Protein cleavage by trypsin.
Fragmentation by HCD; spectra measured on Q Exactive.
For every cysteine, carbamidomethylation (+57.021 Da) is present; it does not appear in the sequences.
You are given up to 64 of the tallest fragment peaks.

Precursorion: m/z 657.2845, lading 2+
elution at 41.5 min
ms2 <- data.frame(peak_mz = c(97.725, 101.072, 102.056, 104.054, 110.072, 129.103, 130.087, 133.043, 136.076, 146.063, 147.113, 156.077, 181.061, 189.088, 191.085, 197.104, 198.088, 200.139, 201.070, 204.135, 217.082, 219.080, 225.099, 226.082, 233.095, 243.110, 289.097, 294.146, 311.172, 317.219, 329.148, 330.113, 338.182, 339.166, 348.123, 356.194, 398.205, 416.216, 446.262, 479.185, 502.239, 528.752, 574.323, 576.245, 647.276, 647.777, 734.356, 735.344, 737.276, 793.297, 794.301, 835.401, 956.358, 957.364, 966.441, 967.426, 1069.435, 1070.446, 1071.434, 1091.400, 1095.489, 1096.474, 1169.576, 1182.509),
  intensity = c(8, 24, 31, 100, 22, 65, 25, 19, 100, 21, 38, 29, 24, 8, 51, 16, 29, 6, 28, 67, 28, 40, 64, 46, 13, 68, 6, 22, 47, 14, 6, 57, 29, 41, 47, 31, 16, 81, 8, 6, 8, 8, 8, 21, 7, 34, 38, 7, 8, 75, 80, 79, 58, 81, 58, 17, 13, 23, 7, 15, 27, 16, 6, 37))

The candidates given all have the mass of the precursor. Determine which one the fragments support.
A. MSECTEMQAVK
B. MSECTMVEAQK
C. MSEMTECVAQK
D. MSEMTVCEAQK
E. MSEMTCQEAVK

Option: E; peptide: MSEMTCQEAVK. b and y ions matched: 7 for A, 7 for B, 8 for C, 8 for D and 11 for E.

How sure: 99%
Explained peaks:
- 101.072: imm Q
- 102.056: imm E
- 104.054: imm M
- 129.103: y1-H2O
- 130.087: y1-NH3
- 133.043: imm C(cam)
- 147.113: y1
- 191.085: a2
- 201.070: b2-H2O
- 219.080: b2
- 317.219: y3
- 329.148: int QEA
- 330.113: b3-H2O
- 348.123: b3
- 446.262: y4
- 574.323: y5
- 734.356: y6
- 835.401: y7
- 966.441: y8
- 1095.489: y9
- 1182.509: y10